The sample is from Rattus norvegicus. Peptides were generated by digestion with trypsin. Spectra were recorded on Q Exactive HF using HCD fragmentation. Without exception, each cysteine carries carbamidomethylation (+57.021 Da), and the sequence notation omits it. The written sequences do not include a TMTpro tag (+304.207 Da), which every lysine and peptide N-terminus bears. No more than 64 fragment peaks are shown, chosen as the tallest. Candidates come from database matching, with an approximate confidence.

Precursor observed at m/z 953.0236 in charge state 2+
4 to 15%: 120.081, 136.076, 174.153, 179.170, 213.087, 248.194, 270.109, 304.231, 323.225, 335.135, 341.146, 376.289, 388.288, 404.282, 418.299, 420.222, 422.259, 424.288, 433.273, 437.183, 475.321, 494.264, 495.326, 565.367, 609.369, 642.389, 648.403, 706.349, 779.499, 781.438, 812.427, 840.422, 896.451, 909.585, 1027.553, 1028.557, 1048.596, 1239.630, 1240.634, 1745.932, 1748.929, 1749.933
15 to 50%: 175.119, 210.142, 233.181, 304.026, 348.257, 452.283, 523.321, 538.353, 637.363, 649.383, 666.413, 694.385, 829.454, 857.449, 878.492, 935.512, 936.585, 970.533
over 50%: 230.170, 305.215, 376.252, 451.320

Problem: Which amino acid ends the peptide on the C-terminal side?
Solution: Lysine (K)

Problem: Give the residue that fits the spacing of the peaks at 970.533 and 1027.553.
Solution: Subtraction gives 57.020, which matches the residue mass of glycine (G) (57.021).

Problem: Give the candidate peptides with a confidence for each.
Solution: AFNGYLGPDQSK
Confidence: almost certain
Next best: n/a

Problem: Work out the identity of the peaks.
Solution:
- 376.252: b1
- 305.215: whole tag
- 451.320: y1
- 857.449: b5
- 348.257: a1
- 829.454: a5
- 694.385: b4
- 666.413: y3
- 538.353: y2
- 637.363: b3
- 935.512: y6
- 523.321: b2
- 878.492: y5
- 970.533: b6
- 649.383: y3-NH3
- 136.076: immonium Y
- 495.326: a2
- 1028.557: b7 isotope
- 1027.553: b7
- 1048.596: y7
- 648.403: y3-H2O
- 1240.634: b9 isotope
- 213.087: int PD
- 120.081: immonium F
- 840.422: b5-NH3
- 341.146: int PDQ
- 335.135: int NGY
- 270.109: int GPD
- 1239.630: b9
- 781.438: y4
- 609.369: a3

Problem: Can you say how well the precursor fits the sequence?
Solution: Error in ppm: +2.0 (calculated m/z 953.0217).

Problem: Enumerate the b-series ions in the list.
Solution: b1, b2, b3, b4, b5, b6, b7 and b9.

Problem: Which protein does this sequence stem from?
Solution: S-formylglutathione hydrolase (Esd, B0BNE5), residues 187 to 198.

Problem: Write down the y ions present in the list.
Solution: y1, y2, y3, y4, y5, y6 and y7.